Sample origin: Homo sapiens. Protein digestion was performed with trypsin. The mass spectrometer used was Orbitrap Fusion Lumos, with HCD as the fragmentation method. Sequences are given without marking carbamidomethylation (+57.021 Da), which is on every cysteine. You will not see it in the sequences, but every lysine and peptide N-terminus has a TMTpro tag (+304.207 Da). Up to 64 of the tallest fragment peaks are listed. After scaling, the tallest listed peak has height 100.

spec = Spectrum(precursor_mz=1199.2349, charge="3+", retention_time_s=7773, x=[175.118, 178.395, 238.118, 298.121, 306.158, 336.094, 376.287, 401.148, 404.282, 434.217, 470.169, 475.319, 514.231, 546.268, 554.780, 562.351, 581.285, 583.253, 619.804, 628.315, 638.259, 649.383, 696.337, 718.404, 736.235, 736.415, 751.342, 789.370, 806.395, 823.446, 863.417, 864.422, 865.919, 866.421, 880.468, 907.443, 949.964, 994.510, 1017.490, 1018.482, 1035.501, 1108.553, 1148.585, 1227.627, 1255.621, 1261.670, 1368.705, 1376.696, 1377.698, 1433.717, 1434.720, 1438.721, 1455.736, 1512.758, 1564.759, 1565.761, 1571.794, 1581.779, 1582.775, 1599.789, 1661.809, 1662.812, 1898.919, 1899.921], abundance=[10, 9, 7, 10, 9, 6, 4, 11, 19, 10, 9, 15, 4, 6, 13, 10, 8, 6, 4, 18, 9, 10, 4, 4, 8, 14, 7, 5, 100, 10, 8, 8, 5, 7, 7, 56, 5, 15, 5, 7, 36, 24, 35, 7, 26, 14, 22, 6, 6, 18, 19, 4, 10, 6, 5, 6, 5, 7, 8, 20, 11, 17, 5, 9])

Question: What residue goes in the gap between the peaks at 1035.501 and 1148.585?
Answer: gap=113.084; residue=leucine or isoleucine (L/I); residue mass=113.084

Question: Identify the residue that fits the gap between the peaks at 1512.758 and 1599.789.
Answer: Here the gap is 87.031, a match for serine (S) with its residue mass of 87.032.

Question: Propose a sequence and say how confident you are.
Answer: VASSSSGNNFLSGSPAS(+79.97)PMGDILQTPQFQMR
Confidence: very strong, 99%

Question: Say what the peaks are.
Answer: 806.395 = y6; 907.443 = y7; 1035.501 = y8; 1148.585 = y9; 1255.621 = b10; 1108.553 = b9; 1368.705 = b11; 1599.789 = b14; 404.282 = b1; 1434.720 = y12 isotope; 1433.717 = y12; 1662.812 = y14 isotope; 994.510 = b8; 475.319 = b2; 736.415 = b5; 1261.670 = y10; 1661.809 = y14; 401.148 = int PMGD; 649.383 = b4; 434.217 = y3; 562.351 = b3; 1455.736 = b12; 823.446 = b6; 175.118 = y1; 306.158 = y2; 1899.921 = y17-H3PO4 isotope; 1582.775 = b14-NH3; 581.285 = y4; 1227.627 = a10; 866.421 = y15-H3PO4++ isotope; 1581.779 = b14-H2O; 1018.482 = y8-NH3; 880.468 = b7; 1512.758 = b13; 336.094 = int PAS(+79.97); 1565.761 = y13 isotope; 1377.698 = y11 isotope; 1376.696 = y11; 1564.759 = y13; 865.919 = y15-H3PO4++; 1571.794 = a14; 1017.490 = y8-H2O; 789.370 = y6-NH3; 949.964 = y17-H3PO4++; 1898.919 = y17-H3PO4; 1438.721 = b12-NH3; 718.404 = b5-H2O; 376.287 = a1; 514.231 = int PMGDI

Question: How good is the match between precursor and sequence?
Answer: The m/z calculates to 1199.2342, so the error is +0.6 ppm.

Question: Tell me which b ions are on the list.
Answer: b1, b2, b3, b4, b5, b6, b7, b8, b9, b10, b11, b12, b13 and b14.